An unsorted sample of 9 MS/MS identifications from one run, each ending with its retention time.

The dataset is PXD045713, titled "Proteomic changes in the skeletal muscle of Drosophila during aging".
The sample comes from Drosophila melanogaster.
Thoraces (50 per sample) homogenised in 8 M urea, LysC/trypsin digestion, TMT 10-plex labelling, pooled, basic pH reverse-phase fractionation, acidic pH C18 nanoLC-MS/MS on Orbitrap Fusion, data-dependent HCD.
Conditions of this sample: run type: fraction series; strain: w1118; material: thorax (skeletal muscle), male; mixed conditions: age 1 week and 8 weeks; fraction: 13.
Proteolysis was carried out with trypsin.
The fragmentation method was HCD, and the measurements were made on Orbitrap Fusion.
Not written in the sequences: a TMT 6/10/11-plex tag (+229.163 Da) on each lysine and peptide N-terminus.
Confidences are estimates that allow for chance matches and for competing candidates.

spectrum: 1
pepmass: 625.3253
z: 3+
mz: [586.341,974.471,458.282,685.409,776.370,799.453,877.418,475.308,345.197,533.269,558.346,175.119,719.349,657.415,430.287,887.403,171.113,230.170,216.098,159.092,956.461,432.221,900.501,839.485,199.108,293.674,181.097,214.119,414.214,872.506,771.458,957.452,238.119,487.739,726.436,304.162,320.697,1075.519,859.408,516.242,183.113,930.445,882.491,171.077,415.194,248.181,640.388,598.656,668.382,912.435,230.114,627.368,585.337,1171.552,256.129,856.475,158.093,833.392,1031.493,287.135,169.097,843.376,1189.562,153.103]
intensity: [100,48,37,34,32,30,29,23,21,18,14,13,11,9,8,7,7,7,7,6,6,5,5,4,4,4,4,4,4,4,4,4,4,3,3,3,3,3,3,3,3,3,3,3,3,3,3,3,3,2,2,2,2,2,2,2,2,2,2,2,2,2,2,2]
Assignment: DLQVNTPTGWTQER
Assignment confidence: 99%
Peak assignments: 158.093 y1-NH3; 159.092 W immonium; 171.113 internal TP-CO; 175.119 y1; 181.097 internal TP-H2O; 199.108 internal TP; 214.119 internal VN; 216.098 internal NT; 230.114 internal TQ; 230.170 tag ion; 238.119 internal PTG-H2O; 256.129 internal PTG; 287.135 y2-NH3; 304.162 y2; 345.197 b1; 414.214 y3-H2O; 415.194 y3-NH3; 430.287 a2; 432.221 y3; 458.282 b2; 487.739 y8++; 516.242 y4-NH3; 533.269 y4; 558.346 a3; 586.341 b3; 657.415 a4; 668.382 b4-NH3; 685.409 b4; 719.349 y5; 771.458 a5; 776.370 y6; 799.453 b5; 859.408 y7-H2O; 872.506 a6; 877.418 y7; 882.491 b6-H2O; 900.501 b6; 956.461 y8-H2O; 957.452 y8-NH3; 974.471 y8; 1075.519 y9; 1171.552 y10-H2O; 1189.562 y10
RT: 59.4 min

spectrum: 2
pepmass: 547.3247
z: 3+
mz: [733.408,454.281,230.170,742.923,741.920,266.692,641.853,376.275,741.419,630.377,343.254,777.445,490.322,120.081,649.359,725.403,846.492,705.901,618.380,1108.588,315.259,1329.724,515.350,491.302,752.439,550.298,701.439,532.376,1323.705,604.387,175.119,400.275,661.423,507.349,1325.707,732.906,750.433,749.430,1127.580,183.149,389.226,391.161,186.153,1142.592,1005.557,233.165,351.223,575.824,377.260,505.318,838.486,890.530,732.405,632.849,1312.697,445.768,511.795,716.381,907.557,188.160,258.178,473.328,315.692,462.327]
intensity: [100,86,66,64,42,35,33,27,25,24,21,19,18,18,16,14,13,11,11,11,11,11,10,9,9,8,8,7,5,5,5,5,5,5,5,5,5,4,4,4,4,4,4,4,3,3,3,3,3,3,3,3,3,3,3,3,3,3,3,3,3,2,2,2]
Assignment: LFQDLFDRK
Assignment confidence: 99%
Peak assignments: 120.081 F immonium; 230.170 tag ion; 258.178 y2-NH3++; 266.692 y2++; 315.259 a1; 315.692 y3-NH3++; 343.254 b1; 376.275 y1; 389.226 y4-NH3++; 391.161 internal FQD; 445.768 y5-NH3++; 454.281 y5++; 462.327 a2; 490.322 b2; 511.795 y6++; 515.350 y2-NH3; 532.376 y2; 575.824 y7++; 618.380 b3; 630.377 y3-NH3; 632.849 b8++; 649.359 y8++; 716.381 b4-NH3; 733.408 b4; 777.445 y4-NH3; 846.492 b5; 890.530 y5-NH3; 907.557 y5; 1005.557 y6-NH3; 1108.588 b7
RT: 100.8 min

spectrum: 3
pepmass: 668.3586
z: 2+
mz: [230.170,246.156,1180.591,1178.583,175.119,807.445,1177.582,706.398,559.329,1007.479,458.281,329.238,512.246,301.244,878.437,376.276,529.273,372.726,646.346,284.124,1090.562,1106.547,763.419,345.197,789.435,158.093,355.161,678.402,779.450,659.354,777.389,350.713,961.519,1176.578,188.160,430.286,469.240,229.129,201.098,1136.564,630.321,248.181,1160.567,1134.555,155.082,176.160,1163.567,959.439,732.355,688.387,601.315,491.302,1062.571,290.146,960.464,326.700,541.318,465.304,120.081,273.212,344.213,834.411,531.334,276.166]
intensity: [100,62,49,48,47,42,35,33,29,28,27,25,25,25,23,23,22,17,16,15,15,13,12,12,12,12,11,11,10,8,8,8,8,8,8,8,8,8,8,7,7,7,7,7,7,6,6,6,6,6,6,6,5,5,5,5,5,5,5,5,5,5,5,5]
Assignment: VETFTPGEAR
Assignment confidence: 99%
Peak assignments: 120.081 F immonium; 155.082 internal PG; 158.093 y1-NH3; 175.119 y1; 229.129 y2-NH3; 230.170 tag ion; 246.156 y2; 284.124 internal PGE; 301.244 a1; 329.238 b1; 355.161 internal PGEA; 430.286 a2; 458.281 b2; 512.246 y5-NH3; 529.273 y5; 531.334 a3; 541.318 b3-H2O; 559.329 b3; 630.321 y6; 659.354 precursor-H2O++; 678.402 a4; 688.387 b4-H2O; 706.398 b4; 777.389 y7; 779.450 a5; 789.435 b5-H2O; 807.445 b5; 878.437 y8; 961.519 b7; 1007.479 y9; 1062.571 a8; 1090.562 b8
RT: 41.8 min

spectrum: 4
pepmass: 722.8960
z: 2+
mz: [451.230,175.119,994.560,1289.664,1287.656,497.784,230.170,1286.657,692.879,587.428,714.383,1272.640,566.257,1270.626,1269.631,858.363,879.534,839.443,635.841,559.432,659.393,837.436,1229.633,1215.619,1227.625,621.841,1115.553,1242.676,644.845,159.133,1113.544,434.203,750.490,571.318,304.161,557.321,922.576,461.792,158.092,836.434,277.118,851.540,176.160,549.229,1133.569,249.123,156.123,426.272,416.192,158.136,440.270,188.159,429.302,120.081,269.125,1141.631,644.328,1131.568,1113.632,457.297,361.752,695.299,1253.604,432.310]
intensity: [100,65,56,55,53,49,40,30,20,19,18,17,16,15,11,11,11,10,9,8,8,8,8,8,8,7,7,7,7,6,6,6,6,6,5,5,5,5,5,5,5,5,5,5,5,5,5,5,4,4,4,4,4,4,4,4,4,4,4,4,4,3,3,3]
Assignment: KYEDFER
Assignment confidence: 99%
Peak assignments: 120.081 F immonium; 158.092 y1-NH3; 175.119 y1; 230.170 tag ion; 249.123 internal FE-CO; 277.118 internal FE; 304.161 y2; 434.203 y3-NH3; 451.230 y3; 497.784 b4++; 549.229 y4-NH3; 559.432 a1; 566.257 y4; 571.318 b5++; 587.428 b1; 635.841 b6++; 695.299 y5; 714.383 precursor-NH3++; 750.490 b2; 851.540 a3; 858.363 y6; 879.534 b3; 994.560 b4; 1113.632 a5; 1141.631 b5
RT: 31.9 min

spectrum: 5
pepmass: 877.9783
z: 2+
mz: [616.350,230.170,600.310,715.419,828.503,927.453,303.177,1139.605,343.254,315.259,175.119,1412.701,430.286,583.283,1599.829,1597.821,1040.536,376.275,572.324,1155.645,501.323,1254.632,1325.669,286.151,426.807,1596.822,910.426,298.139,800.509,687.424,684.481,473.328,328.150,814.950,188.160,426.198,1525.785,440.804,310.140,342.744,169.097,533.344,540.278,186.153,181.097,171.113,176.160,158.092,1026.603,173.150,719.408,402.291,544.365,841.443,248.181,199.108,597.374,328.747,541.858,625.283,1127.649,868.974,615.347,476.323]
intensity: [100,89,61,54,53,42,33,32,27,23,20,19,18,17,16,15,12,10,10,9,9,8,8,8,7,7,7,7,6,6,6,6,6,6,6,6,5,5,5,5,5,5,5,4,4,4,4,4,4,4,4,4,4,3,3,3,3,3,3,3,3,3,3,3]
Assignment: LSADVLPTEPAEQR
Assignment confidence: 99%
Peak assignments: 158.092 y1-NH3; 169.097 internal PA; 171.113 internal PT-CO; 175.119 y1; 181.097 internal PT-H2O; 199.108 internal PT; 230.170 tag ion; 286.151 y2-NH3; 298.139 internal EPA; 303.177 y2; 310.140 internal PTE-H2O; 315.259 a1; 328.150 internal PTE; 343.254 b1; 402.291 a2; 426.198 internal PAEQ; 430.286 b2; 473.328 a3; 501.323 b3; 583.283 y5-NH3; 600.310 y5; 616.350 b4; 625.283 internal PTEPAE; 687.424 a5; 715.419 b5; 800.509 a6; 828.503 b6; 868.974 precursor-H2O++; 910.426 y8-NH3; 927.453 y8; 1026.603 b8; 1040.536 y9; 1127.649 a9; 1139.605 y10; 1155.645 b9; 1254.632 y11; 1325.669 y12; 1412.701 y13
RT: 65.4 min

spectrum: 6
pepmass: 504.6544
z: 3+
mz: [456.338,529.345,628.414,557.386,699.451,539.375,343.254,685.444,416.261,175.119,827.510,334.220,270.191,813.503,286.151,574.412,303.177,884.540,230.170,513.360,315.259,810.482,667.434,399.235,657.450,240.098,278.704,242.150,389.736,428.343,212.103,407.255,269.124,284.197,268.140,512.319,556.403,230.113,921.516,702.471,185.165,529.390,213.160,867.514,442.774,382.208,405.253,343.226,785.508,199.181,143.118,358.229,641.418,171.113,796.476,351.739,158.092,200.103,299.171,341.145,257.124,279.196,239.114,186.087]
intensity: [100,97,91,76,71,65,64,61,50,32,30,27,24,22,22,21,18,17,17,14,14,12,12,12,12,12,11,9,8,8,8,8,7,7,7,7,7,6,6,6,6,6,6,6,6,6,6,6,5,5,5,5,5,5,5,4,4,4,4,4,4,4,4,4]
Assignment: LLTQQAVLLQR
Assignment confidence: 99%
Peak assignments: 143.118 internal AV-CO; 158.092 y1-NH3; 171.113 internal AV; 175.119 y1; 185.165 internal VL-CO; 200.103 internal QA; 212.103 internal TQ-H2O; 213.160 internal VL; 230.113 internal TQ; 230.170 tag ion; 242.150 internal LQ; 257.124 internal QQ; 284.197 internal AVL; 286.151 y2-NH3; 299.171 internal QAV; 303.177 y2; 315.259 a1; 343.254 b1; 399.235 y3-NH3; 416.261 y3; 428.343 a2; 456.338 b2; 512.319 y4-NH3; 529.345 y4; 529.390 a3; 539.375 b3-H2O; 557.386 b3; 628.414 y5; 657.450 a4; 667.434 b4-H2O; 685.444 b4; 699.451 y6; 785.508 a5; 796.476 b5-NH3; 810.482 y7-NH3; 813.503 b5; 827.510 y7; 867.514 b6-NH3; 884.540 b6
RT: 82.4 min

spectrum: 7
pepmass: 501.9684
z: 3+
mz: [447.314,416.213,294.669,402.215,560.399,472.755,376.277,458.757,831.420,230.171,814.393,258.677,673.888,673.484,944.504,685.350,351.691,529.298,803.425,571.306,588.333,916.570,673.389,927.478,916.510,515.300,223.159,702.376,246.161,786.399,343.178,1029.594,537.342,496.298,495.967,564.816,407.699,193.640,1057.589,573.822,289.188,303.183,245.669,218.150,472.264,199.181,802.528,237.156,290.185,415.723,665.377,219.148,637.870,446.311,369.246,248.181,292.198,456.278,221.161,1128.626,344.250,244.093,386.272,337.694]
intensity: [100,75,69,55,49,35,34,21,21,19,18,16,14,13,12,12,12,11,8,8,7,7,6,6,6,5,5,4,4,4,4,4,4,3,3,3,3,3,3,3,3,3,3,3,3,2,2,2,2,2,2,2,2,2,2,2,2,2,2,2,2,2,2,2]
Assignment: RSDNELIAK
Assignment confidence: 99%
Peak assignments: 193.640 b1++; 230.171 tag ion; 237.156 b2++; 244.093 internal NE; 294.669 b3++; 343.178 b4-NH3++; 351.691 b4++; 376.277 y1; 386.272 b1; 407.699 b5-NH3++; 416.213 b5++; 447.314 y2; 456.278 b2-NH3; 472.755 b6++; 495.967 precursor-H2O+++; 496.298 precursor-NH3+++; 529.298 b7++; 560.399 y3; 564.816 b8++; 571.306 b3-NH3; 588.333 b3; 673.484 y4; 685.350 b4-NH3; 702.376 b4; 802.528 y5; 803.425 a5; 814.393 b5-NH3; 831.420 b5; 916.510 a6; 916.570 y6; 927.478 b6-NH3; 944.504 b6; 1029.594 a7; 1057.589 b7; 1128.626 b8
RT: 34.6 min

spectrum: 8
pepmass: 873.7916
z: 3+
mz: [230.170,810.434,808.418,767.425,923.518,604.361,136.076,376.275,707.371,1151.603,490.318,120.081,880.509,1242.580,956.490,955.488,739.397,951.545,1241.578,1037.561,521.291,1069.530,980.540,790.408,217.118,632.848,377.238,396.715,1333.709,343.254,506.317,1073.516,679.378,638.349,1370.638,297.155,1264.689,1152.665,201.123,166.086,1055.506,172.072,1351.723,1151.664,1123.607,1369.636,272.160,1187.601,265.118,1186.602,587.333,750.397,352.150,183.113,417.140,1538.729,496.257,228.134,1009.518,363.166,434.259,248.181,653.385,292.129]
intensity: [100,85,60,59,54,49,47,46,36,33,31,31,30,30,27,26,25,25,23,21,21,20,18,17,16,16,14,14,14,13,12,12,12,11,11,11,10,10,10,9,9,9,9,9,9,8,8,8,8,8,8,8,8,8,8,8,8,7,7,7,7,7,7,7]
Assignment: FGSWTFNGDQVSLALYNNK
Assignment confidence: 99%
Peak assignments: 120.081 F immonium; 136.076 Y immonium; 172.072 internal NG; 183.113 internal SL-H2O; 201.123 internal SL; 228.134 internal QV; 230.170 tag ion; 272.160 internal SLA; 363.166 internal TFN; 376.275 y1; 377.238 b1; 434.259 b2; 490.318 y2; 521.291 b3; 587.333 y3-NH3; 604.361 y3; 679.378 a4; 707.371 b4; 750.397 y4-NH3; 767.425 y4; 790.408 b5-H2O; 808.418 b5; 880.509 y5; 951.545 y6; 955.488 b6; 956.490 b6 M+1; 1069.530 b7; 1151.664 y8; 1152.665 y8 M+1; 1241.578 b9; 1242.580 b9 M+1; 1369.636 b10; 1370.638 b10 M+1
RT: 121.2 min

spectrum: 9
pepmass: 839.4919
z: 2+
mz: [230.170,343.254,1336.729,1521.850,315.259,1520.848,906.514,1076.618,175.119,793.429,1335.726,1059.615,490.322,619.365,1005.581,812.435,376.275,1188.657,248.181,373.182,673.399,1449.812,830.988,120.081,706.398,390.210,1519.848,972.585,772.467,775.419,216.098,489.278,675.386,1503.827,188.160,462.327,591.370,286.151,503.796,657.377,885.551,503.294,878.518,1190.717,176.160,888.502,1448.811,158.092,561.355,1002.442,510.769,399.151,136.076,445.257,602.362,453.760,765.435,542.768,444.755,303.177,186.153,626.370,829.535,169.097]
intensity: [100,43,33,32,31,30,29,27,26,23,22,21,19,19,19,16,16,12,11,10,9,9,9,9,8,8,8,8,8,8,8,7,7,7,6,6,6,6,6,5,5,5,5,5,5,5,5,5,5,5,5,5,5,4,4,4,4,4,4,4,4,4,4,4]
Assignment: LFESSLVAIVSQR
Assignment confidence: 99%
Peak assignments: 120.081 F immonium; 158.092 y1-NH3; 175.119 y1; 216.098 internal SQ; 230.170 tag ion; 286.151 y2-NH3; 303.177 y2; 315.259 a1; 343.254 b1; 373.182 y3-NH3; 390.210 y3; 462.327 a2; 489.278 y4; 490.322 b2; 591.370 a3; 602.362 y5; 619.365 b3; 673.399 y6; 706.398 b4; 765.435 a5; 772.467 y7; 775.419 b5-H2O; 793.429 b5; 878.518 a6; 885.551 y8; 888.502 b6-H2O; 906.514 b6; 972.585 y9; 1005.581 b7; 1059.615 y10; 1076.618 b8; 1188.657 y11; 1335.726 y12; 1336.729 y12 M+1
RT: 121.7 min